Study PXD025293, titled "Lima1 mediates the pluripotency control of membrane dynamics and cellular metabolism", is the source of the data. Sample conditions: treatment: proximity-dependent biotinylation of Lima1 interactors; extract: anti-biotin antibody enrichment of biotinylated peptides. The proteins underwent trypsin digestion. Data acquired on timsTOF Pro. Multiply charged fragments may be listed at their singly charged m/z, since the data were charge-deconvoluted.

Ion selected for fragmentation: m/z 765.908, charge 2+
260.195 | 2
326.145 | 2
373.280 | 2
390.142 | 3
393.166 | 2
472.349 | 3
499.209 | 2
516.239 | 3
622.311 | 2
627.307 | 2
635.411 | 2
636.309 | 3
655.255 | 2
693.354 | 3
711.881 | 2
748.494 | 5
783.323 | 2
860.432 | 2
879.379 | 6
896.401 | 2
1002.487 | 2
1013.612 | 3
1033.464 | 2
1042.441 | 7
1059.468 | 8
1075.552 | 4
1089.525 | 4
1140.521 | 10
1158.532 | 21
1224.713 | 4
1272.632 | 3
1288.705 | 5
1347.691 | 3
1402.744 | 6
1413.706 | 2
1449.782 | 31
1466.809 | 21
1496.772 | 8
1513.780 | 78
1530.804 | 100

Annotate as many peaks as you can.
260.20 (y2+), 373.28 (y3+), 472.35 (y4+), 635.41 (y5+), 748.49 (y6+), 1013.61 (y8+), 1288.71 (y10+), 1402.74 (y11+), 390.14 (b3+), 655.26 (b5+), 783.32 (b6+), 896.40 (b7+), 1059.47 (b8+), 1158.53 (b9+), 636.31 (b10++), 1224.71 (y10-CH4SO+), 326.15 (b3-CH4SO+), 879.38 (b7-NH3+), 1042.44 (b8-NH3+), 1140.52 (b9-H2O+), 627.31 (b10-H2O++), 1530.80 (precursor+)

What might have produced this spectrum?
QNM(+15.99)QHQLYVILK (0.99)

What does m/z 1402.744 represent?
m/z 1402.744 is y11+: the last 11 residues (NMQHQLYVILK), charge 1+.